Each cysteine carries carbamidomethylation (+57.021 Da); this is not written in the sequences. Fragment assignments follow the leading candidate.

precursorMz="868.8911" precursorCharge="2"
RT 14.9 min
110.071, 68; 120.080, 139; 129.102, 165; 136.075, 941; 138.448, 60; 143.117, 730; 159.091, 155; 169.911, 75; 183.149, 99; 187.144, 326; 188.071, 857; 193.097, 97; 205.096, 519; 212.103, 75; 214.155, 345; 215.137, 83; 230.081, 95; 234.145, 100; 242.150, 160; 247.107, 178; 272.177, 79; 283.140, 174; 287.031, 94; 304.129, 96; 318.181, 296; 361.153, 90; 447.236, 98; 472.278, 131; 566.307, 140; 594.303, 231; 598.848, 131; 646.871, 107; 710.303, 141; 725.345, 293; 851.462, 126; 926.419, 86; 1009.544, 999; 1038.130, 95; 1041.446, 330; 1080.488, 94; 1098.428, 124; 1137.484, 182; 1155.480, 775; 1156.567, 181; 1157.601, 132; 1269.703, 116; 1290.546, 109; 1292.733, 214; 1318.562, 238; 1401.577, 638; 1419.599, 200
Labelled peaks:
immonium F	120.080
immonium Y	136.075
immonium W	159.091
internal TI-CO	187.144
y1	205.096
internal TI	215.137
b3-NH3	283.140
y2	318.181
b4	447.236
a5	566.307
b5	594.303
b14++	710.303
b6	725.345
b9	926.419
b10	1041.446
b12-H2O	1137.484
b12	1155.480
y12	1290.546
b13	1318.562
b14-H2O	1401.577
b14	1419.599
Peptide call: KGNFFMGGSDGGYTIW
Probability correct: 0.99
Competing matches: none in contention
Modifications: none; Calculated monoisotopic mass: 1735.7664 Da; Mass error: +0.7 ppm; Backbone bonds with an ion: 9 of 15; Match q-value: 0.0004; Neutral mass: 1735.768 Da; Residues the ladder does not order: K1-F4, G7-S9

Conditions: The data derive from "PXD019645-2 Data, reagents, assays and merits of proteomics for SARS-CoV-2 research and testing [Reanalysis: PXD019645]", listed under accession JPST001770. The peptides result from digestion with trypsin. Mass spectrometer used: Orbitrap Fusion Lumos.